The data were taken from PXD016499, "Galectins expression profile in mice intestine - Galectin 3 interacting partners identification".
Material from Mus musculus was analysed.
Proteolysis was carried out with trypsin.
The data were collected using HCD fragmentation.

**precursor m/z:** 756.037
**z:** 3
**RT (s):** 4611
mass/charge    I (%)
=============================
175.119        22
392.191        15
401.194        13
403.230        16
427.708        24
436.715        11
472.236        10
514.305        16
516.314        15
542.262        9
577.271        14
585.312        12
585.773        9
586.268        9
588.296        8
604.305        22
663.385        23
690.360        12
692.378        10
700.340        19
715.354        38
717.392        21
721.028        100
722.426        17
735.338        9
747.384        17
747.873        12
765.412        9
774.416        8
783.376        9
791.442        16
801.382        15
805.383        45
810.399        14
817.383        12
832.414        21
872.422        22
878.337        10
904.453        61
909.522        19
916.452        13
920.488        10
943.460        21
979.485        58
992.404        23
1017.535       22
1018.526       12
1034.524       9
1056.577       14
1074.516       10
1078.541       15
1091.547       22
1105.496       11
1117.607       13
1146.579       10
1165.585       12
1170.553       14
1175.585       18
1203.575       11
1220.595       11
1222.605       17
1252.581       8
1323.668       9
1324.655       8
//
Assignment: [Carbamidomethyl]-RGTGGVDTAATGSVFDISNLDR
Chance of being right: 70%
Next best: another sequence or form (confidence 30%)
Observed mass: 2265.089 Da
Ion assignments:
175.119	y1
392.191	b8-H2O++
401.194	b8++
403.230	y3
427.708	b9-H2O++
436.715	b9++
472.236	b10++
542.262	b12-H2O++
585.312	b6
585.773	b13-H2O++
586.268	b13-NH3++
604.305	y5
700.340	b7
717.392	y6
783.376	b8-H2O
801.382	b8
832.414	y7
872.422	b9
943.460	b10
979.485	y8
1078.541	y9
1165.585	y10
1170.553	b13-H2O
1222.605	y11
1323.668	y12